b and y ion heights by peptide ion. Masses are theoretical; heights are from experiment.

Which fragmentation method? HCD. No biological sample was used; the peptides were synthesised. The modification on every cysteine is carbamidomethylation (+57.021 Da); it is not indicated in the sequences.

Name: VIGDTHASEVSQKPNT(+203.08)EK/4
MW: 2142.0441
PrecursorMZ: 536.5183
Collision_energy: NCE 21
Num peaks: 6
213.160 140 b2
385.208 10 b4
586.955 40 y14+++
625.297 10 y15+++
644.304 999 y16+++
681.999 160 y17+++

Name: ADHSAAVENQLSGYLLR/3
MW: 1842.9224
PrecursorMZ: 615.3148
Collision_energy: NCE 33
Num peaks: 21
175.119 120 y1
288.203 60 y2
324.130 70 b3
326.656 20 b7++
391.177 20 b8++
401.287 80 y3
411.162 60 b4
448.199 80 b9++
482.199 120 b5
512.228 60 b10++
553.237 390 b6
564.350 80 y4
621.372 350 y5
652.305 350 b7
708.404 999 y6
781.348 220 b8
821.488 370 y7
895.390 70 b9
949.547 30 y8
1023.449 80 b10
1063.589 30 y9

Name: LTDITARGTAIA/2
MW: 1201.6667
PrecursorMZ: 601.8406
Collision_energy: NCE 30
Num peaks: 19
203.139 230 y2
215.139 480 b2
274.176 20 y3
330.166 450 b3
443.250 60 b4
465.256 70 b9++
500.775 120 b10++
544.298 40 b5
557.317 40 b11++
588.346 70 y6
659.383 250 y7
760.431 819 y8
828.457 20 b8
873.515 260 y9
929.505 120 b9
988.542 869 y10
1000.542 999 b10
1089.590 230 y11
1113.626 30 b11

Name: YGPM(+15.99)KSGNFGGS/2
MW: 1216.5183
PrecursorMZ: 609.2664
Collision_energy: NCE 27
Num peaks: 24
106.050 90 y1
163.071 80 y2
220.093 50 y3
221.092 70 b2
318.145 30 b3
367.161 110 y4
426.189 40 b8++
465.180 90 b4
499.224 999 y10++
499.724 390 b9++
527.735 350 y11++
528.234 230 b10++
556.745 110 b11++
593.275 70 b5
625.258 50 y7
737.329 30 b7
753.353 130 y8
851.372 130 b8
900.388 50 y9
997.441 120 y10
998.440 120 b9
1054.462 120 y11
1055.462 90 b10
1112.483 30 b11

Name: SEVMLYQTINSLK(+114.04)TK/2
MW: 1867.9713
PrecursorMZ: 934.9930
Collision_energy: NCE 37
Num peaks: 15
147.113 70 y1
217.082 889 b2
248.160 70 y2
316.150 999 b3
447.191 130 b4
490.298 450 y3
560.275 70 b5
603.382 110 y4
690.414 180 y5
804.457 230 y6
917.541 140 y7
1018.589 170 y8
1146.648 80 y9
1309.711 140 y10
1422.795 50 y11

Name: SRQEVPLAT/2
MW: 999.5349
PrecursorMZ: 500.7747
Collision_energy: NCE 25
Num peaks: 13
120.066 350 y1
191.103 380 y2
244.140 10 b2
300.659 60 b5++
349.185 739 b6++
401.239 480 y4
405.727 250 b7++
441.246 759 b8++
500.308 30 y5
501.242 200 b4
600.310 999 b5
810.447 779 b7
881.484 320 b8

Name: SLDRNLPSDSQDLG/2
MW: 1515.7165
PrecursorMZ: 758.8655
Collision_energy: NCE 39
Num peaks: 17
189.123 200 y2
201.123 639 b2
316.150 40 b3
398.719 40 b7++
442.235 30 b8++
472.251 340 b4
543.265 20 b10++
586.294 799 b5
699.378 999 b6
796.431 60 b7
818.353 30 y8
883.463 160 b8
998.490 789 b9
1085.522 110 b10
1213.581 60 b11
1316.608 20 y12
1328.608 390 b12

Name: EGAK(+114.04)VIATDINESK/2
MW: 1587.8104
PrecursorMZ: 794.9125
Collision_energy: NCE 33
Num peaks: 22
147.113 50 y1
187.071 50 b2
234.145 200 y2
258.108 20 b3
363.187 90 y3
477.230 340 y4
500.246 140 b4
590.314 260 y5
599.315 140 b5
666.362 80 y11++
701.880 10 y12++
705.341 170 y6
712.399 60 b6
730.391 10 y13++
783.436 40 b7
806.389 350 y7
877.426 809 y8
884.484 10 b8
990.510 999 y9
999.511 20 b9
1089.579 539 y10
1331.717 30 y11

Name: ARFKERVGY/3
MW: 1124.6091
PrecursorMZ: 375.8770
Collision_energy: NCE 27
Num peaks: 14
182.081 90 y1
228.146 50 b2
239.103 30 y2
252.158 10 b4++
316.679 20 b5++
375.214 30 b3
376.208 999 y6++
394.730 90 b6++
444.264 20 b7++
449.743 10 y7++
472.775 200 b8++
494.272 40 y4
503.309 20 b4
623.315 80 y5

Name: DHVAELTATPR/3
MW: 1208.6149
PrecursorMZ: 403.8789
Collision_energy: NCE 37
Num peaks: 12
136.589 20 y2++
175.119 739 y1
212.103 20 b4++
253.093 999 b2
272.172 400 y2
352.162 579 b3
373.219 230 y3
423.199 320 b4
444.257 440 y4
545.304 300 y5
552.241 330 b5
665.325 50 b6